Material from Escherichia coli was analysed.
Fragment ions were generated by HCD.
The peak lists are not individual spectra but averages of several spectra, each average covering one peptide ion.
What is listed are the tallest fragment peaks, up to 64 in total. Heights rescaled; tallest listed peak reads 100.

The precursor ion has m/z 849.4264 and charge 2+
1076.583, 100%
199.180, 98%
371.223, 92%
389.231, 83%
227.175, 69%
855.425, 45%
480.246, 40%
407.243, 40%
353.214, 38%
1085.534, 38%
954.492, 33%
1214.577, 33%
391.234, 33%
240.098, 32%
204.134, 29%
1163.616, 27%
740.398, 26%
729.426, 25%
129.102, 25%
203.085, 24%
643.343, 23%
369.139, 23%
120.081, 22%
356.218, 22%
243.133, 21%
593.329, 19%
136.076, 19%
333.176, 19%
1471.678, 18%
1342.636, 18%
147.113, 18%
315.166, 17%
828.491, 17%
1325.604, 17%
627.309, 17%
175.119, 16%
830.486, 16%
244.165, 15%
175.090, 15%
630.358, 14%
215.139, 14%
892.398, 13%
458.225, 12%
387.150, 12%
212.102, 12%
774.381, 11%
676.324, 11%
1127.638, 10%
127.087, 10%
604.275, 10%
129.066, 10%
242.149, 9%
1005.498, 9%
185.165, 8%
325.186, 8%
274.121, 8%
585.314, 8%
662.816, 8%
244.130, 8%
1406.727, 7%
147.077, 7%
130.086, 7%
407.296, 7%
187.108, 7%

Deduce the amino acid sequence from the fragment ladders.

Precursor m/z 849.4264, charge 2+, neutral mass 1696.838 Da.

y series from the C-terminal end, starting value H2O + H+ (19.018):
y1 147.113: +128.095 = K
y2 204.134: +57.021 = G
y3 333.176: +129.042 = E
y4 480.246: +147.070 = F
y5 593.329: +113.083 = L/I
y6 740.398: +147.069 = F
y7 855.425: +115.027 = a mass that would fit D
y8 954.492: +99.067 = V
y9 1085.534: +131.042 = M
y10 1214.577: +129.043 = E
y11 1342.636: +128.059 = Q
y12 1471.678: +129.042 = E
Interval from the last y ion to the full peptide (MH+): 226.17 = a mass that would fit L/I + L/I

From the N-terminus, the b series, with one proton (1.007) as its origin:
b2 227.175: +226.168 = a mass that would fit L/I + L/I
b3 356.218: +129.043 = E

Reading, N- to C-terminus: [gap 226.168]EQEMV[gap 115.027]FLFEGK (unresolved stretches are given as masses). L stands for leucine or isoleucine, which have the same mass.

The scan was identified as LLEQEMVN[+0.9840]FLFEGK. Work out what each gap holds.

LL weighs 226.168, for the gap of 226.168.
N[+0.9840] weighs 115.027, for the gap of 115.027.
Calculated mass 1696.838 Da; observed 1696.838 Da.

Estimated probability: 99%
What each peak is:
y1 147.113
y2 204.134
y3 333.176
y4 480.246
y5 593.329
y6 740.398
y7 855.425
y8 954.492
y9 1085.534
y10 1214.577
y11 1342.636
y12 1471.678
b2 227.175
b3 356.218
y1-H2O 129.102
y1-NH3 130.086
y2-NH3 187.108
y3-H2O 315.166
y11-NH3 1325.604
y11-H2O²⁺ 662.816
a2 199.180
int. EQE-H2O 369.139
int. EQE 387.150
immonium F 120.081